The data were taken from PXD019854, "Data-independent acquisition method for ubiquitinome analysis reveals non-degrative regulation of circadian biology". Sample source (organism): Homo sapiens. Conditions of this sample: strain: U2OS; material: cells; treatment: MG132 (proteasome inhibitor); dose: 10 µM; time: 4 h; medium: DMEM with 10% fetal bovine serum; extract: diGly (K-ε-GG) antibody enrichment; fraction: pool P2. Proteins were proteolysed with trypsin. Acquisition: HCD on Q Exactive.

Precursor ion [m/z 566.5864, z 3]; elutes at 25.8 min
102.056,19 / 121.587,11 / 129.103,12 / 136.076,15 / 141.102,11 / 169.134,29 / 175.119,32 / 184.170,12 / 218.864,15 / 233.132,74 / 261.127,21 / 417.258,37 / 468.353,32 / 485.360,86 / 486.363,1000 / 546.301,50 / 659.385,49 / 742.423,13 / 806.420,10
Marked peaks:
m/z 175.12: y1 +R
m/z 417.26: y2 +K[GG]
m/z 546.30: y3 +E
m/z 659.39: y4 +I
m/z 806.42: y5 +M[Oxidation]
m/z 261.13: b2 +M[Oxidation]L
m/z 742.42: y5-CH4SO
m/z 233.13: a2
m/z 102.06: E immonium
Suggested sequence: M[Oxidation]LDTDGNEM[Oxidation]IEK[GG]R
Confidence in the match: confident
Not ruled out: none close
Elemental formula: C66H112N20O28S2; Calculated mass: 1696.7396 Da; Precursor error: -1.3 ppm; Share of listed intensity explained: 20%; Cleavages seen: 6 of 12; From protein: Calcium uptake protein 2, mitochondrial (MICU2, Q8IYU8); Residues: 183-195; Organism: Homo sapiens; Observed mass: 1696.737 Da; Residues whose order the peaks leave open: M1-L2, D3-E8